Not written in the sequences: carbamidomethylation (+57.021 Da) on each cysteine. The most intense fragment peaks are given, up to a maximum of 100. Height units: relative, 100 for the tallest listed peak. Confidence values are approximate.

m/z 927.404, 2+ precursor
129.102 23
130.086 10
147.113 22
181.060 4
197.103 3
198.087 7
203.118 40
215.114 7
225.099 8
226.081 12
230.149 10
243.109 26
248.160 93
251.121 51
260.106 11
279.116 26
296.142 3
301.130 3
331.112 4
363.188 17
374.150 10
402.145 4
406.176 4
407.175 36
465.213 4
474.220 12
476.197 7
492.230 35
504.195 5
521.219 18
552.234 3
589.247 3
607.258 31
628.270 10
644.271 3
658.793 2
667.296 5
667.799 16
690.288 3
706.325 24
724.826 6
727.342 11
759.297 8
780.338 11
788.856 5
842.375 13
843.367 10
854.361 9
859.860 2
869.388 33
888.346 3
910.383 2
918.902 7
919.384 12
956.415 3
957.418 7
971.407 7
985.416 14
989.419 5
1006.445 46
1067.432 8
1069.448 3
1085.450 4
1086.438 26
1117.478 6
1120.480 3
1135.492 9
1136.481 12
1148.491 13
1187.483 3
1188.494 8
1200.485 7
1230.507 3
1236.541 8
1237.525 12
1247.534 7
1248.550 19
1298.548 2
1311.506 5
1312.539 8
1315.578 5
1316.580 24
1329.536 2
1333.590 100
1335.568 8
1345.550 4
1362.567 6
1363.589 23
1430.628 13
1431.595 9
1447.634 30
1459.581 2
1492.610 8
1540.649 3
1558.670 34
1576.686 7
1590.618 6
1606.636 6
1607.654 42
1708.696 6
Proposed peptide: FMQNPTEHYVDEDTK (firm)
Mods: none; Calculated monoisotopic mass: 1852.7938 Da; Protein: ATP-dependent RNA helicase SUB2 (SMACR_05233, A0A8S8ZT97); Position in protein: 249-263; Protein's organism: Sordaria macrospora; Measured neutral mass: 1852.793 Da; Order not fixed by the main ion series: F1-M2
Peak annotations:
- y1-H2O, 129.102
- y1-NH3, 130.086
- y1, 147.113
- QN-CO internal, 215.114
- y2-H2O, 230.149
- QN internal, 243.109
- y2, 248.160
- a2, 251.121
- MQ internal, 260.106
- b2, 279.116
- HY internal, 301.130
- y3, 363.188
- MQN internal, 374.150
- b3, 407.175
- PTEH internal, 465.213
- y4-H2O, 474.220
- y4, 492.230
- b4-NH3, 504.195
- b4, 521.219
- y5-H2O, 589.247
- y5, 607.258
- PTEHY internal, 628.270
- y11-NH3^2, 658.793
- y11^2, 667.296
- y6, 706.325
- PTEHYV internal, 727.342
- b14^2, 854.361
- y7, 869.388
- b8, 985.416
- y8-NH3, 989.419
- y8, 1006.445
- y9-H2O, 1117.478
- y9, 1135.492
- b9, 1148.491
- y10, 1236.541
- y11-H2O, 1315.578
- y11, 1333.590
- b11-NH3, 1345.550
- b11, 1362.567
- y12, 1447.634
- y13-NH3, 1558.670
- b13, 1606.636

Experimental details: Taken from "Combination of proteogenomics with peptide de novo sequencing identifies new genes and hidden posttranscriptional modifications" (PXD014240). Source species: Sordaria macrospora. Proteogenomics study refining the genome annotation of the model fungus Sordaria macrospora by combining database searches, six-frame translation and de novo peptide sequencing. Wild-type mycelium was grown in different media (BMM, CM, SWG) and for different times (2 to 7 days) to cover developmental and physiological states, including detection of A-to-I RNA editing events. Recorded for this sample: strain: R19027 (wild type); genotype: wild type; genome: PRJNA391581; material: mycelium; time: 7 days; medium: BMM liquid medium; method: trypsin digestion, pH 8. Proteolysis was carried out with trypsin.